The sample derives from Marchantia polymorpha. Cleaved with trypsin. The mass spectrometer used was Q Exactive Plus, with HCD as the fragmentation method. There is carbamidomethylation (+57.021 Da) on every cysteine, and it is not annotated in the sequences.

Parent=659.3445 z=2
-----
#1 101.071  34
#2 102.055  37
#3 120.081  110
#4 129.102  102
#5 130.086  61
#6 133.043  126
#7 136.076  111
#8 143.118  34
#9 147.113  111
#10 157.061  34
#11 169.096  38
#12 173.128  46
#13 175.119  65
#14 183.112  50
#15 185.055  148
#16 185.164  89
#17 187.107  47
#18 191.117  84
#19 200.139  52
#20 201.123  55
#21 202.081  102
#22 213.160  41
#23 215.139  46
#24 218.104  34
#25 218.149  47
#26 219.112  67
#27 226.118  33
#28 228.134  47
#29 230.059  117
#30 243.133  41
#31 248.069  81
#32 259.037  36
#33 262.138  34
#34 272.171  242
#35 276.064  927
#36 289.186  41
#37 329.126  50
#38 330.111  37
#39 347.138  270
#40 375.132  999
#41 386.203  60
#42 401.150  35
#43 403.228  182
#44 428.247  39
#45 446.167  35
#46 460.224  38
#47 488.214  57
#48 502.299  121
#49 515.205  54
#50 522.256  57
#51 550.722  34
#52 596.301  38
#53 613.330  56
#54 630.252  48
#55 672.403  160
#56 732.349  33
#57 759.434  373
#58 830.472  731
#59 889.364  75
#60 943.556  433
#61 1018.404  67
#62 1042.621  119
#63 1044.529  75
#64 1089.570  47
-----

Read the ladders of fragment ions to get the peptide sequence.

Precursor: m/z 659.3445; charge: 2+; neutral mass: 1316.674 Da.

Series: y; read from: C-terminus; start: water plus a proton (19.018):
y1 147.113: +128.095 = K
y2 218.149: +71.036 = A
y3 289.186: +71.037 = A
y4 403.228: +114.042 = N
y5 502.299: +99.071 = V
y7 672.403: +170.104 = a gap (could be A + V, or G + L/I, in either order)
y8 759.434: +87.031 = S
y9 830.472: +71.038 = A
y10 943.556: +113.084 = L/I
y11 1042.621: +99.065 = V
From the last y ion to the intact peptide (MH+): 275.06 = a gap (could be C(+57.02) + D, in either order)

b series, N-terminal residue first, counted from a proton (1.007):
b2 276.064: +275.057 = a gap (could be C(+57.02) + D, in either order)
b3 375.132: +99.068 = V
b4 488.214: +113.082 = L/I

These singly charged ions give only part of the sequence: <275.057>VLAS<170.104>VNAAK. Any L could be I.

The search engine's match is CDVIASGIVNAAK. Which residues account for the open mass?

C[Carbamidomethyl]D weighs 275.058, for the gap of 275.057.
GI weighs 170.106, for the gap of 170.104.
Peptide mass: 1316.676 Da (calculated).

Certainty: very strong
Peak identities:
- 129.102: y1-18
- 130.086: y1-17
- 133.043: a1
- 147.113: y1
- 185.164: internal VI-28
- 200.139: y2-18
- 201.123: y2-17
- 213.160: internal VI
- 218.149: y2
- 248.069: a2
- 276.064: b2
- 289.186: y3
- 347.138: a3
- 375.132: b3
- 386.203: y4-17
- 403.228: y4
- 460.224: a4
- 488.214: b4
- 502.299: y5
- 672.403: y7
- 759.434: y8
- 830.472: y9
- 943.556: y10
- 1042.621: y11